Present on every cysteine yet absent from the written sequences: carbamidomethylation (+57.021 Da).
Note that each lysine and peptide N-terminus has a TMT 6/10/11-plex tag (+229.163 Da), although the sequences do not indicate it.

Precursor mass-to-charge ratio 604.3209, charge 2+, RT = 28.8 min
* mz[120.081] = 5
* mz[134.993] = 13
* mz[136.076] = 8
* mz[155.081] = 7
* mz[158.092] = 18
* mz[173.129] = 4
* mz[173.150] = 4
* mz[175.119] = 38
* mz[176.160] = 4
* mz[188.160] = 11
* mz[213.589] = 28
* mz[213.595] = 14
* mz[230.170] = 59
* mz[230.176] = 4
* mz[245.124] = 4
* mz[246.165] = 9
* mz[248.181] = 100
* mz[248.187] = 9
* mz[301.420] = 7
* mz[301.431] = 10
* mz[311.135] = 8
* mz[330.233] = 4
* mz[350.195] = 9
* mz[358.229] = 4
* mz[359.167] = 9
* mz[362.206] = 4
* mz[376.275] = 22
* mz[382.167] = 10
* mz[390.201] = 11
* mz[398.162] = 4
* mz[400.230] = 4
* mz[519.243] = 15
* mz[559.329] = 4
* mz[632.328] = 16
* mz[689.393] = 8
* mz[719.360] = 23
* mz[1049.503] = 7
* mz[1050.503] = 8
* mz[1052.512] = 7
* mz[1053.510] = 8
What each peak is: 158.09 is y1-17, 175.12 is y1, 230.17 is cleaved tag, 245.12 is y2-17, 359.17 is y3-17, 362.21 is a1, 390.20 is b1, 519.24 is b2, 632.33 is b3, 689.39 is y6, 719.36 is b4
Best match: CELSINSR
Assignment confidence: 99%
PTMs: only the fixed ones; Formula: C46[13C]4H87N14[15N]O17S; Calculated mass: 1206.6230 Da; Matched intensity: 38%; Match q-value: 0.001; From protein: Probable ubiquitin carboxyl-terminal hydrolase MINDY-4 (Mindy4, Q3UQI9); Protein's organism: Mus musculus; Order not fixed by the main ion series: I5-S7

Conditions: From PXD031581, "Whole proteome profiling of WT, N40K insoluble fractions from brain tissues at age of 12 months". The sample comes from Mus musculus. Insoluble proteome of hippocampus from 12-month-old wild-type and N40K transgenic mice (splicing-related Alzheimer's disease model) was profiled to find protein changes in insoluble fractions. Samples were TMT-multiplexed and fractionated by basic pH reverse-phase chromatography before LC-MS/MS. Sample conditions: run type: fraction series; material: hippocampus; time: 12 months of age; extract: RIPA-insoluble fraction (8 M urea, 2% SDS); tmt mix: wild type and N40K transgenic; fraction: 33. The proteins were cleaved with trypsin. Spectra from Q Exactive HF, fragmentation method HCD.